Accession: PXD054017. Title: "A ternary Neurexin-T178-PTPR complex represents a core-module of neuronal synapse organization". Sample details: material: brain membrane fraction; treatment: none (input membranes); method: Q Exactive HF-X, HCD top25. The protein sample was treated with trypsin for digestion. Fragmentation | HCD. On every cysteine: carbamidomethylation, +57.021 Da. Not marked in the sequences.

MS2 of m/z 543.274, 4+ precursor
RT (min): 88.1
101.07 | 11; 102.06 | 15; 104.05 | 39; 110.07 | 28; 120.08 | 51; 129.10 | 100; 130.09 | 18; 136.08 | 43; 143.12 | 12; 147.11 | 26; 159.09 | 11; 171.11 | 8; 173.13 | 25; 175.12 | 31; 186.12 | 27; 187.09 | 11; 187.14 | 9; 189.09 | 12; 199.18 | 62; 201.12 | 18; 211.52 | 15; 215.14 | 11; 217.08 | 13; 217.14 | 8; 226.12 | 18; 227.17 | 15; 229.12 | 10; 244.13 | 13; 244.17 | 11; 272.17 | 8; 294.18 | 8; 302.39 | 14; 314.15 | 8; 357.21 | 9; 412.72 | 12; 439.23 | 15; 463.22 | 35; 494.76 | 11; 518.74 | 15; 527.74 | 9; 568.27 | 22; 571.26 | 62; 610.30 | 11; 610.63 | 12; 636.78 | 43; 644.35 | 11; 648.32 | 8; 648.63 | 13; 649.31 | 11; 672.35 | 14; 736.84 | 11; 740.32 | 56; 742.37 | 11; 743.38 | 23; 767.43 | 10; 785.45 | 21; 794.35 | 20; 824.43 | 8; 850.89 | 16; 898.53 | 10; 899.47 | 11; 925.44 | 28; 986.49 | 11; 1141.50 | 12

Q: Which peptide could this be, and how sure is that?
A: LIDKLDSLMSEGKGDETYR (firm, 99%)

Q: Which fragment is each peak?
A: y1 = 175.12 | y3 = 439.23 | y4 = 568.27 | y6 = 740.32 | y8 = 925.44 | y8(2+) = 463.22 | y9(2+) = 527.74 | y10 = 1141.50 | y10(2+) = 571.26 | y11(2+) = 636.78 | y13(2+) = 736.84 | y14(2+) = 794.35 | y15(2+) = 850.89 | y16(3+) = 610.30 | y17(3+) = 648.63 | b2 = 227.17 | b8 = 898.53 | y9-H2O(2+) = 518.74 | b7-H2O = 767.43 | a2 = 199.18 | int SL-CO = 173.13 | int GK = 186.12 | int SE-CO = 189.09 | int SL = 201.12 | int SE = 217.08 | int ID = 229.12 | int DK = 244.13 | int IDK = 357.21 | E immonium = 102.06 | M immonium = 104.05 | Y immonium = 136.08 | y16(3+) iso1 = 610.63

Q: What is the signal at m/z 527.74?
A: The ion y9(2+) accounts for m/z 527.74: the last 9 residues (EGKGDETYR), charge 2+.

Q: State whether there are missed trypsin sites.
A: Yes: after K4 and K13 (2 in all).

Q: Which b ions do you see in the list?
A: b2 and b8.